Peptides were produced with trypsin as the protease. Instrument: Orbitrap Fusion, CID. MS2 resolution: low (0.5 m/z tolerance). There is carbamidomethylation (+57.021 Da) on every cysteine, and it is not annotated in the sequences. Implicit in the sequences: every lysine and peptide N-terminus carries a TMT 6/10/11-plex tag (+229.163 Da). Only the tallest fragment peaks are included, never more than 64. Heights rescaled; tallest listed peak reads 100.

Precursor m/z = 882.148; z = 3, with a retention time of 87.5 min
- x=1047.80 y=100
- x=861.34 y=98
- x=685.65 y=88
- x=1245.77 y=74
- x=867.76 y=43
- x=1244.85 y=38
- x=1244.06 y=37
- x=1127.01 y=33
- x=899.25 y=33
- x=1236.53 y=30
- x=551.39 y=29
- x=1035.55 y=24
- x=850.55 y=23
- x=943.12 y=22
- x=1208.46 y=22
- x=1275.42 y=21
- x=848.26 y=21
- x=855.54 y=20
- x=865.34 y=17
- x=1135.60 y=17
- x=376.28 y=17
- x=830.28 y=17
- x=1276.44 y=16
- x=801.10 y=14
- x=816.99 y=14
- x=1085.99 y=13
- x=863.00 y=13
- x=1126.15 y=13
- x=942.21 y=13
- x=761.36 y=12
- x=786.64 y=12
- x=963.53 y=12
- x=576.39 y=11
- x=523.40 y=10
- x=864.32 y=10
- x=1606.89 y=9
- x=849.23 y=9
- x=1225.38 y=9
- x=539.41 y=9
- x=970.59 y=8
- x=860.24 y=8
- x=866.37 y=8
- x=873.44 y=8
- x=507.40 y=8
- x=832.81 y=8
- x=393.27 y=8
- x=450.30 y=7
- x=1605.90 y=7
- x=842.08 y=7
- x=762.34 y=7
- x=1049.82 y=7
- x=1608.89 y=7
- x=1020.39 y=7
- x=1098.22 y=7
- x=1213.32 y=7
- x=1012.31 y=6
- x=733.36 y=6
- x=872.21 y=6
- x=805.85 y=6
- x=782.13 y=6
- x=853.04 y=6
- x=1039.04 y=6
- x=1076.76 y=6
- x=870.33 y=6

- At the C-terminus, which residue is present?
  Lysine [K].

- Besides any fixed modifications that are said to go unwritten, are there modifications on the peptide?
  No modification to report.

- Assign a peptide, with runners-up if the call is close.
  YGTPISPQSDKFCETVK (confidence 99%)

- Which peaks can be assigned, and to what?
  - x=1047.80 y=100 [y14^2]
- x=861.34 y=98 [none]
- x=685.65 y=88 [y7^2]
- x=1245.77 y=74 [none]
- x=867.76 y=43 [none]
- x=1244.85 y=38 [none]
- x=1244.06 y=37 [none]
- x=1127.01 y=33 [y16^2]
- x=899.25 y=33 [y11^2]
- x=1236.53 y=30 [none]
- x=551.39 y=29 [b3]
- x=1035.55 y=24 [none]
- x=850.55 y=23 [y10^2]
- x=943.12 y=22 [none]
- x=1208.46 y=22 [none]
- x=1275.42 y=21 [b10]
- x=848.26 y=21 [b6 or y5-NH3]
- x=855.54 y=20 [none]
- x=865.34 y=17 [y5]
- x=1135.60 y=17 [none]
- x=376.28 y=17 [y1]
- x=830.28 y=17 [b6-H2O]
- x=1276.44 y=16 [b10 M+1]
- x=801.10 y=14 [none]
- x=816.99 y=14 [b11^2]
- x=1085.99 y=13 [b15^2]
- x=863.00 y=13 [none]
- x=1126.15 y=13 [b16-H2O^2]
- x=942.21 y=13 [y12^2]
- x=761.36 y=12 [b5]
- x=786.64 y=12 [y9^2]
- x=963.53 y=12 [none]
- x=576.39 y=11 [y3]
- x=523.40 y=10 [none]
- x=864.32 y=10 [none]
- x=1606.89 y=9 [none]
- x=849.23 y=9 [none]
- x=1225.38 y=9 [none]
- x=539.41 y=9 [none]
- x=970.59 y=8 [b13^2]
- x=860.24 y=8 [none]
- x=866.37 y=8 [y5 M+1]
- x=873.44 y=8 [none]
- x=507.40 y=8 [none]
- x=832.81 y=8 [none]
- x=393.27 y=8 [b1]
- x=450.30 y=7 [b2]
- x=1605.90 y=7 [none]
- x=842.08 y=7 [none]
- x=762.34 y=7 [b5 M+1]
- x=1049.82 y=7 [none]
- x=1608.89 y=7 [none]
- x=1020.39 y=7 [none]
- x=1098.22 y=7 [y15^2]
- x=1213.32 y=7 [none]
- x=1012.31 y=6 [y6]
- x=733.36 y=6 [a5]
- x=872.21 y=6 [none]
- x=805.85 y=6 [none]
- x=782.13 y=6 [none]
- x=853.04 y=6 [none]
- x=1039.04 y=6 [none]
- x=1076.76 y=6 [none]
- x=870.33 y=6 [none]

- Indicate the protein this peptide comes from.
  Lecithin retinol acyltransferase (LRAT, O95237), residues 170 to 186.

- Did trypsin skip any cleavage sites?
  After K11; 1 in total.